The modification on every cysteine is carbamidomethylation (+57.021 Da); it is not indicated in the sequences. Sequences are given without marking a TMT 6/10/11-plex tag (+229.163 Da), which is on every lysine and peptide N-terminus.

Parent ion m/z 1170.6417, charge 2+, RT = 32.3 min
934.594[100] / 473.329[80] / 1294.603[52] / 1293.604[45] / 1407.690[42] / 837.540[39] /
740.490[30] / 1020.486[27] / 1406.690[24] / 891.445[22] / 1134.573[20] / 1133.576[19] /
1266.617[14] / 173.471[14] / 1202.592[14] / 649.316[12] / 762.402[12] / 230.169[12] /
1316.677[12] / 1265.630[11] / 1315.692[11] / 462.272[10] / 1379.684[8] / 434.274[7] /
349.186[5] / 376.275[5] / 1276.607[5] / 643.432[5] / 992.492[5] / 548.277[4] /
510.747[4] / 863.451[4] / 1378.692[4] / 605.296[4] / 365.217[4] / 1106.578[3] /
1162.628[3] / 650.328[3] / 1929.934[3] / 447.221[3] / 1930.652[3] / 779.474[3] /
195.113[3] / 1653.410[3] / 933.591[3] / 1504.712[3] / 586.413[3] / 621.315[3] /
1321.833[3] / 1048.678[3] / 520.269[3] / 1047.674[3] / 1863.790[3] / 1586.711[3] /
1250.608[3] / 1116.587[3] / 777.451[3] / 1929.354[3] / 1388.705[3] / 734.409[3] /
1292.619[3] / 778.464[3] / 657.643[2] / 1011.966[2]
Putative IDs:
#1 GCTTLEELCIPPPGLPK, 99%
Molecular formula: C98[13C]8H176N22[15N]2O30S2 | Theoretical neutral mass: 2339.2635 Da | Error: +2.3 ppm | Share of listed intensity explained: 73% | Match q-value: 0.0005 | Neutral mass: 2339.269 Da
Annotation:
376.275 y1
473.329 y2
586.413 y3
643.432 y4
740.490 y5
837.540 y6
934.594 y7
1047.674 y8
447.221 b2
548.277 b3
649.316 b4
762.402 b5
891.445 b6
1020.486 b7
1133.576 b8
1293.604 b9
1406.690 b10
520.269 a3
734.409 a5
863.451 a6
992.492 a7
1378.692 a10
195.113 int(PP)
349.186 int(PPPG)
365.217 int(PPGL)
462.272 int(PPPGL)
230.169 intact tag
1048.678 y8 M+1
1134.573 b8 M+1
1294.603 b9 M+1

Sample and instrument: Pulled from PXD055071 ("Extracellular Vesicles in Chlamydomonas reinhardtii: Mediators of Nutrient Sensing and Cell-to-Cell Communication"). The sample is from Chlamydomonas reinhardtii. The sample: material: extracellular vesicles from culture medium. Protease: trypsin. Instrument and fragmentation method: Orbitrap Fusion, HCD.